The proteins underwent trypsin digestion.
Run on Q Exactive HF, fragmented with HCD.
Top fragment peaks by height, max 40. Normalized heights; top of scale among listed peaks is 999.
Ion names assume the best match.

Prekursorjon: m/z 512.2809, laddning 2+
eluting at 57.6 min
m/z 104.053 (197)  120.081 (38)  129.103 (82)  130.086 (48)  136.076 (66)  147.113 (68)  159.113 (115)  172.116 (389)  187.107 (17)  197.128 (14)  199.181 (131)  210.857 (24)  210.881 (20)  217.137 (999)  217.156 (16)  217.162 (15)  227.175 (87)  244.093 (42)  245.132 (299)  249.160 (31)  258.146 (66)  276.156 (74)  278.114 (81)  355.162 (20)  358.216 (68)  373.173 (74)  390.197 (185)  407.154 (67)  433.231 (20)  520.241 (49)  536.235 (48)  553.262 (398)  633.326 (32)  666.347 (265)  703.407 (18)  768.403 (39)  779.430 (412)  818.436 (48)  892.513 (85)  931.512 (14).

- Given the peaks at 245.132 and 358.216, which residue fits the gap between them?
  Subtraction gives 113.084, which matches the residue mass of leucine or isoleucine (L/I) (113.084).

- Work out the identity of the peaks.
  147.113 y1+ +K, 276.156 y2+ +E, 390.197 y3+ +N, 553.262 y4+ +Y, 666.347 y5+ +I, 779.430 y6+ +L, 892.513 y7+ +L, 245.132 b2+ +ML, 358.216 b3+ +L, 129.103 y1-H2O+, 130.086 y1-NH3+, 258.146 y2-H2O+, 373.173 y3-NH3+, 536.235 y4-NH3+, 217.137 a2+, 199.181 LL-CO internal, 227.175 LL internal, 244.093 NE internal, 278.114 YN internal, 407.154 YNE internal, 520.241 IYNE internal, 104.053 imm M, 136.076 imm Y

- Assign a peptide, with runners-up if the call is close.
  - MLLIYNEK (0.99)